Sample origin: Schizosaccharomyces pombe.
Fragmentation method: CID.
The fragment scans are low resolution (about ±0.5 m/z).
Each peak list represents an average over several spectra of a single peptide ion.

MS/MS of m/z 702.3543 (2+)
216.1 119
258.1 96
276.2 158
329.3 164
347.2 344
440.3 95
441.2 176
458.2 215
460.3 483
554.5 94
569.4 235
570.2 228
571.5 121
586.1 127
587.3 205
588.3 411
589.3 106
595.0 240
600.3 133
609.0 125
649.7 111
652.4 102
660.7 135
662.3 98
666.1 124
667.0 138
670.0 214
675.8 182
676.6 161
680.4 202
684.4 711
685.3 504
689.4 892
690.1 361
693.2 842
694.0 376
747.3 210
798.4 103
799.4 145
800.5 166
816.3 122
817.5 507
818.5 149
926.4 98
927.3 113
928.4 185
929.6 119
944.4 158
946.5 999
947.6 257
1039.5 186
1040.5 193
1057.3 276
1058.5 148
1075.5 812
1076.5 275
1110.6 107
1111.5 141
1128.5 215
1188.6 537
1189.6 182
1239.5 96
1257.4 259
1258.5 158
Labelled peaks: 276.2 is y2 +EK | 347.2 is y3 +A | 460.3 is y4 +L | 588.3 is y5 +Q | 689.4 is y6 +T | 817.5 is y7 +Q | 946.5 is y8 +E | 1075.5 is y9 +E | 1188.6 is y10 +L | 595.0 is y10^2 | 216.1 is b2 +TN | 329.3 is b3 +L | 458.2 is b4 +E | 587.3 is b5 +E | 816.3 is b7 +QT | 944.4 is b8 +Q | 1128.5 is b10 +LA | 258.1 is y2-H2O | 440.3 is b4-H2O | 441.2 is b4-NH3 | 798.4 is b7-H2O | 926.4 is b8-H2O | 927.3 is b8-NH3 | 1039.5 is b9-H2O | 1040.5 is b9-NH3 | 1110.6 is b10-H2O | 1111.5 is b10-NH3 | 1239.5 is b11-H2O | 799.4 is y7-H2O or b7-NH3 | 693.2 is precursor-H2O^2 | 589.3 is y5 13C | 818.5 is y7 13C | 947.6 is y8 13C | 1076.5 is y9 13C | 1189.6 is y10 13C
Possible sequences:
#1 TNLEEQTQLAEK (firm, 99%)
PTMs: none
Elemental formula: C58H98N16O24
Theoretical neutral mass: 1402.6940 Da
Explained intensity: 62%
Bonds covered: 9 of 11
Organism: Schizosaccharomyces pombe
Stretches of unproven order: T1-N2, E11-K12